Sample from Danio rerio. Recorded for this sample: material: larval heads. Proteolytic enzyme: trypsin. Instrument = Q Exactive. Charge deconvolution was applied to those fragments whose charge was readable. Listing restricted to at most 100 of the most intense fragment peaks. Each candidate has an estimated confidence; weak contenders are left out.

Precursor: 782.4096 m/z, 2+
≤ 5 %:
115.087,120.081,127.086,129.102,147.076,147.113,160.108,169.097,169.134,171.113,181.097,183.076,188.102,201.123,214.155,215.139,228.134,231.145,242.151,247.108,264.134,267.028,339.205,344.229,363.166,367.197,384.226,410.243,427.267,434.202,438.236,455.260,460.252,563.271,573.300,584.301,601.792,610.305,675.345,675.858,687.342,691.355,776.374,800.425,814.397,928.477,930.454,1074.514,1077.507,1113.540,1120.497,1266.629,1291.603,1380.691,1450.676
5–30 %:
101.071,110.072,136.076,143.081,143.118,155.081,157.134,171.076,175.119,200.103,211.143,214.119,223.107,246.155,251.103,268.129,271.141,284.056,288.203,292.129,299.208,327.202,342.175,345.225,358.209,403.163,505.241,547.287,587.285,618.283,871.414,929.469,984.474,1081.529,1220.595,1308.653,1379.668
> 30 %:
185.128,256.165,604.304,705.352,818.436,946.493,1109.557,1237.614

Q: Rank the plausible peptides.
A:
1. IAAAQYQLTGSDVAR (99%)

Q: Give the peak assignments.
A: imm. Q = 101.07 | internal-AA-CO = 115.09 | imm. Y = 136.08 | internal-AA = 143.08 | internal-VA-CO = 143.12 | a2 = 157.13 | internal-VA = 171.11 | y1 = 175.12 | b2 = 185.13 | internal-AQ = 200.10 | internal-AAA = 214.12 | internal-QL-CO = 214.16 | internal-LT = 215.14 | internal-QL = 242.15 | y2 = 246.16 | b3 = 256.17 | internal-QY-CO = 264.13 | internal-AAQ = 271.14 | internal-QY = 292.13 | a4 = 299.21 | b4 = 327.20 | internal-AAAQ = 342.18 | y3 = 345.23 | internal-AQY = 363.17 | a5 = 427.27 | internal-AAQY = 434.20 | b5-NH3 = 438.24 | b5 = 455.26 | y4 = 460.25 | y5 = 547.29 | y6 = 604.30 | y11-H2O(2+) = 610.31 | y7-H2O = 687.34 | y7 = 705.35 | y8-H2O = 800.43 | y8 = 818.44 | y9-H2O = 928.48 | y9-NH3 = 929.47 | y9 = 946.49 | y10 = 1109.56 | y11-NH3 = 1220.60 | y11 = 1237.61 | y12 = 1308.65

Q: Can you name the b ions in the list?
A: b2, b3, b4 and b5.

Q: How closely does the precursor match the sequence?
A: We calculate m/z 782.4099, so the error is -0.4 ppm.

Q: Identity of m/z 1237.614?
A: That's y11 at m/z 1237.614, in other words the last 11 residues (QYQLTGSDVAR), charge 1+.